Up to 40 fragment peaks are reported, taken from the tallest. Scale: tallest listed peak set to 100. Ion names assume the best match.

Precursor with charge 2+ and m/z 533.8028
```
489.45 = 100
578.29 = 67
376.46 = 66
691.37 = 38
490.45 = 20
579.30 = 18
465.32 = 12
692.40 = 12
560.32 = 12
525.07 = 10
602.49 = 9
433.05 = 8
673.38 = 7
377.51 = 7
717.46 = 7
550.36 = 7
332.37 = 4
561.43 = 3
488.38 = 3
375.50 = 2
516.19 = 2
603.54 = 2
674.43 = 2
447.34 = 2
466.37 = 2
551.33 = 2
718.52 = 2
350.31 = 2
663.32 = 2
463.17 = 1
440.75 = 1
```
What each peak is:
y1 +K[TMT6plex]	376.46
y2 +I	489.45
y3 +I	602.49
y4 +D	717.46
y5^2+ +F	433.05
b4	465.32
b5 +I	578.29
b6 +I	691.37
b5-18	560.32
b6-18	673.38
a5	550.36
prec-18^2+	525.07
y1 13C	377.51
b4 13C	466.37
y2 13C	490.45
b5-18 13C	561.43
b5 13C	579.30
y3 13C	603.54
b6-18 13C	674.43
b6 13C	692.40
y4 13C	718.52
Proposed sequence: DSFDIIK[TMT6plex] (0.99)
PTMs: a TMT 6/10/11-plex tag on K7
Formula: C46[13C]4H80N9[15N]O15
Monoisotopic mass: 1065.5909 Da
Precursor error: +0.1 ppm
Share of listed intensity explained: 95%
Bond coverage: 5 of 6
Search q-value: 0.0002
Neutral mass: 1065.591 Da

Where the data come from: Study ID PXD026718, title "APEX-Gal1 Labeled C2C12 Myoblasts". Sample origin: Mus musculus. The sample: strain: C2C12; material: myoblast cells; treatment: APEX-galectin-1 proximity labeling; extract: streptavidin enrichment of biotinylated proteins. For digestion, trypsin was used. Setup: Orbitrap Fusion, CID. Fragments were measured at unit resolution, so match them within 0.5 m/z.